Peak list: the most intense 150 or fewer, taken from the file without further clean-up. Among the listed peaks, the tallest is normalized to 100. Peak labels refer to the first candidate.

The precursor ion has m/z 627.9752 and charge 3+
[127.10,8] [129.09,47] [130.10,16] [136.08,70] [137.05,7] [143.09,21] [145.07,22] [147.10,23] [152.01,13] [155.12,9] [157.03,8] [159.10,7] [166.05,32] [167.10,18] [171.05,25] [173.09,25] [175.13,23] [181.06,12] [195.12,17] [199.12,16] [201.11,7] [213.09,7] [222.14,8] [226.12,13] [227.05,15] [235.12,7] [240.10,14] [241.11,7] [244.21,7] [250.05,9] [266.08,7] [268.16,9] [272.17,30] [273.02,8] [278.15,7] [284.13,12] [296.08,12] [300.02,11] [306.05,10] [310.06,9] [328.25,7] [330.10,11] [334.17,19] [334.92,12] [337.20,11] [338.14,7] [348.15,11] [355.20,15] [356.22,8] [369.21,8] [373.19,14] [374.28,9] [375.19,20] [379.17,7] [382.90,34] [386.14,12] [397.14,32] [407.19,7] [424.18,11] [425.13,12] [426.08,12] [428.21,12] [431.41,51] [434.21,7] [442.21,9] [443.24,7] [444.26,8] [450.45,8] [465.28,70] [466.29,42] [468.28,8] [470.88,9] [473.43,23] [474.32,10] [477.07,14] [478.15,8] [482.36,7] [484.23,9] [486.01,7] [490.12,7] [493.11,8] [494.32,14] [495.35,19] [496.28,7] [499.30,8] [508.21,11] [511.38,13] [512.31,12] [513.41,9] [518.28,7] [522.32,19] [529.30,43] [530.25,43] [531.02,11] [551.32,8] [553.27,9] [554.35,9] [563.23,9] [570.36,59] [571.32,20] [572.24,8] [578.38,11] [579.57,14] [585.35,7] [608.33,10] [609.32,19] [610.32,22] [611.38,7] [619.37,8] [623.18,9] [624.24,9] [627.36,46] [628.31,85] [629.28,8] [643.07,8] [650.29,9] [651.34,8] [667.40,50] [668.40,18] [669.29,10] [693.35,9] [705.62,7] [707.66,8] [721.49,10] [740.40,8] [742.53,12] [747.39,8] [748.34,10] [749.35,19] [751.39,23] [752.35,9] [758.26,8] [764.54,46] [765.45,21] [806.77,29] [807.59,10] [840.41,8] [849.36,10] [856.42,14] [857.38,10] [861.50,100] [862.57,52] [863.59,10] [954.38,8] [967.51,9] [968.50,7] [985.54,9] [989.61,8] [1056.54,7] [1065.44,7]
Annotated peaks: 861.50 [y8], 570.36 [y5], 862.57 [y8 13C], 431.41 [y8++], 667.40 [y6], 764.54 [y7], 382.90 [y7++ or b7++], 173.09 [b2], 175.13 [y1], 765.45 [y7 13C], 571.32 [y5 13C], 495.35 [y9++], 668.40 [y6 13C], 511.38 [b9++], 155.12 [b2-H2O], 747.39 [y7-NH3 or y13-H2O++], 643.07 [y12-H3PO4++], 989.61 [y9]
Proposed peptide: ATPTES[+79.9663]PEKPPPPAVQR
ID confidence: fair
Next best: ATPT[+79.9663]ESPEKPPPPAVQR [speculative]
These differ only in where the modification sits.
Observed mass: 1880.904 Da

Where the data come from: The sample was sourced from Mus musculus. Instrument of acquisition: Orbitrap Fusion Lumos. Fragment m/z values are accurate only to about 0.5.